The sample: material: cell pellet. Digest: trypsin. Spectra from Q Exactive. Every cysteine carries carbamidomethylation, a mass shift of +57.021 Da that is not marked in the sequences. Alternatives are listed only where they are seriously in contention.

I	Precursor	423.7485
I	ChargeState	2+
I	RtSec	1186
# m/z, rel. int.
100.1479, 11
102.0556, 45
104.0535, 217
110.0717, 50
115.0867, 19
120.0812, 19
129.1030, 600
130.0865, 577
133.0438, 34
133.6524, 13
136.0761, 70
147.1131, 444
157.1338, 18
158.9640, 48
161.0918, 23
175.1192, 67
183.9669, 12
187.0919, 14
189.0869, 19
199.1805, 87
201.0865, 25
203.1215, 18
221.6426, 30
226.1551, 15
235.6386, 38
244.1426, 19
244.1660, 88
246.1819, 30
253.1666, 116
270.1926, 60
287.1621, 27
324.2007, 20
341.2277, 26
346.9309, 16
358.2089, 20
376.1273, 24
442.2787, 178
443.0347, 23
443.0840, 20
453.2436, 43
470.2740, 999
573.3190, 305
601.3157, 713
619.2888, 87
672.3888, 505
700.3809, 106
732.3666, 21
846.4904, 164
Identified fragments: 147.1131 y1 | 246.1819 y2 | 270.1926 b2 | 341.2277 b3 | 470.2740 b4 | 235.6386 b4^2 | 601.3157 b5 | 700.3809 b6 | 129.1030 y1-H2O | 130.0865 y1-NH3 | 253.1666 b2-NH3 | 324.2007 b3-NH3 | 453.2436 b4-NH3 | 442.2787 a4 | 573.3190 a5 | 672.3888 a6 | 846.4904 prec | 201.0865 internal-AE | 102.0556 imm E | 104.0535 imm M
Call: IRAEMVK (prob. 99%)
PTMs: none
Monoisotopic mass: 845.4793 Da
Precursor error: +3.7 ppm
Explained intensity: 85%
Observed mass: 845.482 Da